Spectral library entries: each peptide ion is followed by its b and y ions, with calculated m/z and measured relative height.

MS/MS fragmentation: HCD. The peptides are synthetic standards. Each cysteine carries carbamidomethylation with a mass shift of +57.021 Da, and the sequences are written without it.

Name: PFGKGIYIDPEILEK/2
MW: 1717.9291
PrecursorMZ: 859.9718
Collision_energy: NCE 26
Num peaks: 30
147.1128 8 y1
245.1284 15 b2
276.1554 12 y2
302.1499 12 b3
389.2395 21 y3
430.2449 39 b4
487.2664 13 b5
502.3235 12 y4
600.3504 39 b6
609.3137 9 b11++
665.8557 6 b12++
709.4005 11 y12++
722.3978 4 b13++
728.4189 100 y6
737.9112 31 y13++
763.4138 16 b7
786.9191 6 b14++
811.4454 15 y14++
843.4458 23 y7
876.4978 21 b8
956.5299 18 y8
991.5247 54 b9
1119.5933 51 y9
1217.6201 8 b11
1232.6772 9 y10
1289.6987 42 y11
1330.7042 9 b12
1443.7882 5 b13
1474.8152 5 y13
1572.8308 1 b14

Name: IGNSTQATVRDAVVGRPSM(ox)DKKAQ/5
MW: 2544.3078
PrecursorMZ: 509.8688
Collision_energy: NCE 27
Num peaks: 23
147.0764 42 y1
171.1128 25 b2
218.1135 6 y2
285.1557 9 b3
346.2085 3 y3
372.1878 2 b4
411.5520 4 y11+++
468.2539 4 y13+++
474.3035 5 y4
514.7778 13 b10++
558.6299 9 y15+++
567.2902 14 y10++
572.2913 3 b11++
591.6527 9 y16+++
603.9904 8 b18+++
616.8244 25 y11++
625.3353 40 y17+++
649.0143 100 y18+++
666.3586 10 y12++
691.7005 80 y19+++
725.3831 50 y20+++
754.3937 62 y21+++
759.3907 5 y14++

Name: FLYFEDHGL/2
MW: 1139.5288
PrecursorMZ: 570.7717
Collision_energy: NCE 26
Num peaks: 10
261.1598 33 b2
326.1823 4 y3
424.2231 5 b3
440.6954 9 y7++
441.2092 7 y4
570.2518 8 y5
571.2915 6 b4
717.3203 29 y6
880.3835 100 y7
993.4677 11 y8

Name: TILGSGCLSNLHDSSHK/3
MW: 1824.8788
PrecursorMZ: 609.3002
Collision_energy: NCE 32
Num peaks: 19
147.1128 11 y1
215.1390 71 b2
284.1717 7 y2
328.2231 5 b3
371.2037 6 y3
458.2358 20 y4
512.7440 10 y9++
569.2860 10 y10++
573.2627 20 y5
649.3013 13 y11++
677.8121 27 y12++
710.3217 33 y6
721.3281 33 y13++
749.8388 70 y14++
806.3808 100 y15++
823.4057 15 y7
937.4486 12 y8
1024.4806 45 y9
1137.5647 17 y10

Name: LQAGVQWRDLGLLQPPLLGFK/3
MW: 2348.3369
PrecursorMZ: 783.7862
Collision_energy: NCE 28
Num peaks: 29
147.1128 4 y1
242.1499 45 b2
294.1812 1 y2
313.1870 9 b3
337.7154 2 y6++
351.2027 6 y3
370.2085 1 b4
386.2418 14 y7++
464.2867 2 y4
469.2769 5 b5
597.3355 2 b6
612.8278 13 b11++
669.3699 21 b12++
674.4236 5 y6
725.9119 6 b13++
771.4763 100 y7
783.4148 66 b7
789.9412 4 b14++
877.0116 6 y15++
899.5349 16 y8
941.0409 15 y16++
990.5751 5 y17++
1012.6190 8 y9
1019.0858 17 y18++
1054.6044 69 y19++
1182.7245 5 y11
1224.6484 4 b11
1337.7324 16 b12
1450.8165 6 b13

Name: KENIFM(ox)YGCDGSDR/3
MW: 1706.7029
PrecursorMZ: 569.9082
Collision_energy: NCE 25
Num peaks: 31
175.1190 11 y1
258.1448 4 b2
275.1168 2 y5++
290.1459 3 y2
316.6738 26 b5++
355.1321 29 y6++
372.1878 5 b3
377.1779 6 y3
383.6429 9 y7++
390.1915 62 b6++
434.1994 60 y4
465.1745 26 y8++
471.7231 6 b7++
485.2718 50 b4
500.2339 14 b8++
538.6922 25 y9++
549.2263 100 y5
612.2264 29 y10++
632.3402 61 b5
637.7626 3 b10++
668.7684 2 y11++
709.2570 89 y6
725.7899 1 y12++
766.2784 89 y7
779.3756 72 b6
929.3418 65 y8
942.4390 13 b7
999.4604 18 b8
1076.3772 6 y9
1159.4911 2 b9
1223.4456 1 y10

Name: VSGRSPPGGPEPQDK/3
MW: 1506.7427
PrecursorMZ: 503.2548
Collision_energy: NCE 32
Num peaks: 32
147.1128 6 y1
187.1077 6 b2
244.1292 4 b3
244.1348 4 b5++
262.1397 9 y2
292.6612 8 b6++
341.1876 1 b7++
357.1768 18 y6++
369.6983 1 b8++
385.6876 4 y7++
390.1983 2 y3
398.2090 4 b9++
400.2303 4 b4
446.7354 2 b10++
462.7247 2 y9++
487.2511 72 y4
511.2511 7 y10++
511.2567 7 b11++
584.3151 2 b6
616.2937 5 y5
632.8177 1 y12++
661.3284 32 y13++
704.8444 100 y14++
713.3464 14 y6
738.3893 14 b8
770.3679 7 y7
795.4108 27 b9
827.3893 20 y8
924.4421 13 y9
1021.4949 5 y10
1021.5061 5 b11
1108.5270 1 y11

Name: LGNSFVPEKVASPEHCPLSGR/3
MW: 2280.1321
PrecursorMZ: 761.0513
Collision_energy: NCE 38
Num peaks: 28
171.1128 19 b2
175.1190 13 y1
232.1404 8 y2
285.1557 21 b3
319.1725 12 y3
372.1878 12 b4
413.7031 19 y7++
432.2565 3 y4
519.2562 9 b5
526.7507 17 y9++
529.3093 100 y5
570.2667 13 y10++
605.7853 7 y11++
618.3246 2 b6
655.3195 10 y12++
689.3399 69 y6
719.3670 30 y13++
783.8883 7 y14++
826.3988 44 y7
832.4147 50 y15++
881.9489 3 y16++
955.4414 13 y8
1052.4941 94 y9
1139.5262 58 y10
1210.5634 76 y11
1309.6317 28 y12
1437.7267 2 y13
1663.8220 6 y15

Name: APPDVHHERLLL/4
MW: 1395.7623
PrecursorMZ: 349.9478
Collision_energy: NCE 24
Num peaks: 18
132.1019 32 y1
169.0972 24 b2
245.1860 3 y2
339.5382 8 y8+++
347.1738 2 b9+++
381.1768 3 b4
390.7400 28 y6++
410.2314 79 y10+++
422.5632 15 b11+++
442.5823 100 y11+++
459.2694 15 y7++
508.8036 12 y8++
514.3712 5 y4
566.3171 24 y9++
614.8435 69 y10++
643.4138 16 y5
780.4727 16 y6
917.5316 2 y7

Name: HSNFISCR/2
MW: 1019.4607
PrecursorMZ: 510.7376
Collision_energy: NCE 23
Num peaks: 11
175.1190 4 y1
225.0982 65 b2
335.1496 3 y2
339.1411 9 b3
422.1816 18 y3
486.2096 8 b4
535.2657 17 y4
599.2936 9 b5
682.3341 19 y5
796.3770 82 y6
883.4091 100 y7

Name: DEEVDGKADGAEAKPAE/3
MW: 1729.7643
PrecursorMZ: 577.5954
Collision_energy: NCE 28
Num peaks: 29
148.0604 7 y1
219.0975 3 y2
245.0768 89 b2
316.1503 50 y3
322.6661 1 y6++
358.1847 2 y7++
374.1194 55 b3
386.6954 1 y8++
444.2453 8 y4
473.1878 6 b4
508.7120 1 b10++
515.2824 18 y5
543.7749 4 y11++
544.2305 3 b11++
572.2856 37 y12++
588.2148 2 b5
629.7991 100 y13++
644.3250 17 y6
679.3333 86 y14++
743.8546 91 y15++
772.3835 9 y8
792.3629 1 b16++
808.3759 1 y16++
844.3683 2 b8
887.4105 7 y9
958.4476 10 y10
1016.4167 2 b10
1087.4539 2 b11
1258.5909 1 y13

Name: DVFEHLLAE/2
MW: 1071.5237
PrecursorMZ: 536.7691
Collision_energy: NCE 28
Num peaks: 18
148.0604 100 y1
215.1026 37 b2
219.0975 97 y2
332.1816 2 y3
362.1711 3 b3
371.1819 1 b6++
427.7240 2 b7++
429.7214 10 y7++
445.2657 2 y4
463.2425 2 b8++
491.2137 1 b4
582.3246 10 y5
628.2725 24 b5
711.3672 38 y6
741.3566 62 b6
854.4407 67 b7
858.4356 61 y7
925.4778 36 b8

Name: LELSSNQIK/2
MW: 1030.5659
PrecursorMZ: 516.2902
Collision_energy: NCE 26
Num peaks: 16
147.1128 3 y1
243.1339 71 b2
260.1969 2 y2
338.6848 1 y6++
356.2180 6 b3
388.2554 1 y3
395.2269 6 y7++
443.2500 1 b4
459.7482 1 y8++
502.2984 3 y4
589.3304 12 y5
644.3250 1 b6
676.3624 45 y6
789.4465 100 y7
885.4677 1 b8
918.4891 14 y8

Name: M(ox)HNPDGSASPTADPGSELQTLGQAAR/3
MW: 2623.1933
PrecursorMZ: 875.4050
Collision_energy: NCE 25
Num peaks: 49
175.1190 7 y1
246.1561 9 y2
285.1016 5 b2
317.1932 13 y3
399.1445 10 b3
413.6610 1 b8++
422.7354 1 y8++
445.2518 9 y4
457.1771 2 b9++
479.2774 1 y9++
502.2732 50 y5
505.7035 1 b10++
556.2273 5 b11++
591.7458 3 b12++
611.2242 5 b5
615.3573 18 y6
649.2593 16 b13++
664.3519 100 y13++
668.2457 2 b6
697.7857 1 b14++
716.4050 34 y7
721.8654 10 y14++
726.2964 3 b15++
769.8124 4 b16++
826.3148 14 b8
834.3337 10 b17++
844.4636 34 y8
856.4341 19 y17++
890.8758 5 b18++
899.9501 5 y18++
913.3469 38 b9
954.9051 5 b19++
957.5476 19 y9
1005.4289 6 b20++
1061.9709 3 b21++
1086.5902 10 y10
1090.4817 1 b22++
1111.4473 4 b11
1154.5110 3 b23++
1173.6222 5 y11
1182.4844 10 b12
1190.0295 1 b24++
1230.6437 7 y12
1297.5114 46 b13
1327.6964 39 y13
1442.7234 10 y14
1513.7605 1 y15
1667.6602 1 b17
1780.7443 1 b18